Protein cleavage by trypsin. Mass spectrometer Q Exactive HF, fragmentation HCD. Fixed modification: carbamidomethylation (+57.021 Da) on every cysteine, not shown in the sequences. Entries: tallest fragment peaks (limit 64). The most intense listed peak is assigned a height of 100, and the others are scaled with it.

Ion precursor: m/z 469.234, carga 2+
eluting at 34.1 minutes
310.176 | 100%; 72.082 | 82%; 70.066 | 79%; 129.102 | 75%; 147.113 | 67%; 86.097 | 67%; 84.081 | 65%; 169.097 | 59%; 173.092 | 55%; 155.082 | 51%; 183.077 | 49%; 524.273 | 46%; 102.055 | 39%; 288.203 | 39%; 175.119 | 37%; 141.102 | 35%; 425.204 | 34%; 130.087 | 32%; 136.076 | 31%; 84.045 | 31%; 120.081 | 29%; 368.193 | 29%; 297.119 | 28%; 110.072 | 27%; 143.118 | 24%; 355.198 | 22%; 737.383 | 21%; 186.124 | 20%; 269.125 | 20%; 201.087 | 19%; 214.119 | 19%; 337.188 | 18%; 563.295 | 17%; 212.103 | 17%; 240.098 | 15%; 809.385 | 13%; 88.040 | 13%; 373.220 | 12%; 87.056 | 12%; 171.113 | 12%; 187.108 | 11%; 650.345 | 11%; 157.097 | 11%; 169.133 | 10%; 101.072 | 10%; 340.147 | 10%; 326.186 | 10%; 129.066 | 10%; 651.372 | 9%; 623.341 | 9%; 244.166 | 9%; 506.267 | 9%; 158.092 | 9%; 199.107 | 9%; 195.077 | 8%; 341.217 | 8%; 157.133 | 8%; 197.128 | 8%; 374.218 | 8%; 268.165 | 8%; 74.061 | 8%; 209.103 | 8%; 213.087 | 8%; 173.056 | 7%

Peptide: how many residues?
It contains 9 residues.

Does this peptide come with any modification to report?
None.

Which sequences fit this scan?
EAGGVVDYK, probability 0.99

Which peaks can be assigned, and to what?
m/z 72.082: imm(V)
m/z 84.045: imm(E-H2O)
m/z 84.081: imm(K-NH3)
m/z 88.040: imm(D)
m/z 102.055: a1
m/z 129.102: y1-H2O
m/z 130.087: y1-NH3
m/z 136.076: imm(Y)
m/z 147.113: y1
m/z 173.092: a2
m/z 183.077: b2-H2O
m/z 201.087: b2
m/z 214.119: GGV internal
m/z 240.098: b3-H2O
m/z 297.119: b4-H2O
m/z 310.176: y2
m/z 425.204: y3
m/z 524.273: y4
m/z 623.341: y5
m/z 737.383: y7

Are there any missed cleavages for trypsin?
No, none.